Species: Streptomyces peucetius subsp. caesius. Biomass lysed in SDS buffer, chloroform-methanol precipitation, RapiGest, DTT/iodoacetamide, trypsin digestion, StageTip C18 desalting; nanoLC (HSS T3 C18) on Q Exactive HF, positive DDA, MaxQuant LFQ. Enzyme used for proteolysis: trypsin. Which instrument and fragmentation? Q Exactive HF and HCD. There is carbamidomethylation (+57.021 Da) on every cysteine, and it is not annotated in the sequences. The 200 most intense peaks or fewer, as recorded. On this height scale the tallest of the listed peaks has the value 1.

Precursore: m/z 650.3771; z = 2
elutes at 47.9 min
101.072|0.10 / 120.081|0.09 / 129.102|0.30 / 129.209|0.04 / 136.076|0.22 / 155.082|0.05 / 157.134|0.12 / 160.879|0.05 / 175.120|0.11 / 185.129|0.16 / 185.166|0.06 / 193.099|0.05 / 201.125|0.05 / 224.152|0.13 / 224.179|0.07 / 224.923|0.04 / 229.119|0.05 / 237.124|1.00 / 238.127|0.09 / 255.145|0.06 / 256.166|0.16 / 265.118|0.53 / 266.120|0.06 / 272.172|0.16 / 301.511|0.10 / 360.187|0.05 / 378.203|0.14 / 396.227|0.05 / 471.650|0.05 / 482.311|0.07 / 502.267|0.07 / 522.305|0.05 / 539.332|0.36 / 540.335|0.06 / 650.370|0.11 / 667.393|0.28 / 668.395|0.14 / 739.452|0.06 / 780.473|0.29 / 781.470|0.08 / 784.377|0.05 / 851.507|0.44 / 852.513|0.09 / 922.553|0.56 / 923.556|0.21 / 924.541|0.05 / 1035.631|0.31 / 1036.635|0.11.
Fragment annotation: [(175.12, "y1"), (272.17, "y2"), (482.31, "y4"), (539.33, "y5"), (667.39, "y6"), (780.47, "y7"), (851.51, "y8"), (922.55, "y9"), (1035.63, "y10"), (265.12, "b2"), (378.20, "b3"), (255.15, "y2-NH3"), (522.31, "y5-NH3"), (360.19, "b3-H2O"), (502.27, "b5-H2O"), (237.12, "a2"), (155.08, "internal-GP"), (157.13, "internal-LA-CO"), (185.13, "internal-LA"), (256.17, "internal-LAA"), (396.23, "internal-IQGP"), (101.07, "Q immonium"), (136.08, "Y immonium"), (238.13, "a2 isotope"), (266.12, "b2 isotope"), (540.34, "y5 isotope"), (668.40, "y6 isotope"), (781.47, "y7 isotope"), (852.51, "y8 isotope"), (923.56, "y9 isotope"), (1036.64, "y10 isotope")]
Shortlist:
  TYLAAIQGPLPR	confident
Mods: none
Calculated monoisotopic mass: 1298.7347 Da
Intensity explained: 82%
Protein: Pseudouridine synthase (OGH68_07635, A0ABY6I3M3)
Residues the ladder does not order: T1-Y2, P9-L10